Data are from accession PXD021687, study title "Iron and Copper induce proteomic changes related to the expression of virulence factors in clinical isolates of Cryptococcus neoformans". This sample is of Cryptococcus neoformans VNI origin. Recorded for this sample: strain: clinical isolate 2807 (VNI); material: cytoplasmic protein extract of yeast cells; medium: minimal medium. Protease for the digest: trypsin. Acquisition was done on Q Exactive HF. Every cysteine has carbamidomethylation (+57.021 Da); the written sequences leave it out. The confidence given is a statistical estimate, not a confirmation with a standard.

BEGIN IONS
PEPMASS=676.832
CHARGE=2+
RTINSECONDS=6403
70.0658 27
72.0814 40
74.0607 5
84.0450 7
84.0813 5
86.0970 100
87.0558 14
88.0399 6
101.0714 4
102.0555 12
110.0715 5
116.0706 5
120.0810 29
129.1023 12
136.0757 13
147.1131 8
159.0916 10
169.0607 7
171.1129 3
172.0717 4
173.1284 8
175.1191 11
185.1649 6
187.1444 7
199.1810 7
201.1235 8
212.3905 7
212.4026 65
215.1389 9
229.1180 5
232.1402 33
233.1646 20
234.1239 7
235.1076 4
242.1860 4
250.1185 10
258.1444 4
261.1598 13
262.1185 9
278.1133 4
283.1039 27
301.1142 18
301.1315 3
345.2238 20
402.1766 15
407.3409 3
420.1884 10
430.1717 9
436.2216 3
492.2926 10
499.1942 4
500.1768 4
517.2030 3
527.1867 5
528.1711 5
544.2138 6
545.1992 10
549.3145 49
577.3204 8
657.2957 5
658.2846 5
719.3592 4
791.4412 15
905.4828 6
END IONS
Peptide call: EGNFNLEGFLGR
Estimated probability: 99%
Mods: none
Calculated mass: 1351.6521 Da
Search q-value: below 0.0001
Source protein: D-lactate dehydrogenase (CNAG_00832, J9VFV7)
Residues: 132-143
Neutral mass: 1351.649 Da
Order not shown by the fragments: E1-N3, L6-E7
Fragment annotation:
- 84.0450: immonium E-H2O
- 86.0970: immonium L/I
- 87.0558: immonium N
- 102.0555: a1
- 120.0810: immonium F
- 169.0607: b2-H2O
- 171.1129: int(LG)
- 172.0717: int(GN)
- 175.1191: y1
- 232.1402: y2
- 233.1646: int(FL-CO)
- 234.1239: int(NF-CO)
- 261.1598: int(FL)
- 262.1185: int(NF)
- 283.1039: b3-H2O
- 301.1142: b3
- 345.2238: y3
- 430.1717: b4-H2O
- 492.2926: y4
- 544.2138: b5-H2O
- 545.1992: b5-NH3
- 549.3145: y5
- 657.2957: b6-H2O
- 658.2846: b6-NH3
- 791.4412: y7
- 905.4828: y8